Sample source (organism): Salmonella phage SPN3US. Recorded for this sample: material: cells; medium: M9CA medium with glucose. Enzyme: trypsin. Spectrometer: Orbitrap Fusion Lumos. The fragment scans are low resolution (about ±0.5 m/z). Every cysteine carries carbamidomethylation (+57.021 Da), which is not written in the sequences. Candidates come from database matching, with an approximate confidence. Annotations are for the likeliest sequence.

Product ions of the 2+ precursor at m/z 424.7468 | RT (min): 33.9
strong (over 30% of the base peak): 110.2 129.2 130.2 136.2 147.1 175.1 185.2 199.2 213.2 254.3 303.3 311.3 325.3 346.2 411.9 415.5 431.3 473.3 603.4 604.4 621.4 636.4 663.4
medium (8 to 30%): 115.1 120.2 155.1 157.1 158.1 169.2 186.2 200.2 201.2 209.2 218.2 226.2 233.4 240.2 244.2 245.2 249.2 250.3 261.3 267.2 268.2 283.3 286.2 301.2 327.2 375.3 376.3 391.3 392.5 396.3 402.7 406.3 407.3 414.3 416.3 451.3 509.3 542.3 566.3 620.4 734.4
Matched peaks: 129.2: y1-H2O; 136.2: imm. Y; 147.1: y1; 185.2: a2; 201.2: y2-NH3; 213.2: b2; 218.2: y2; 375.3: y7++; 376.3: b3 or y4; 473.3: y5; 542.3: b5-H2O; 636.4: y6
Peptide: VIYPSAAK
Confidence in the match: near certain
Alternative assignments: none in contention
Cleavages seen: 5 of 7 | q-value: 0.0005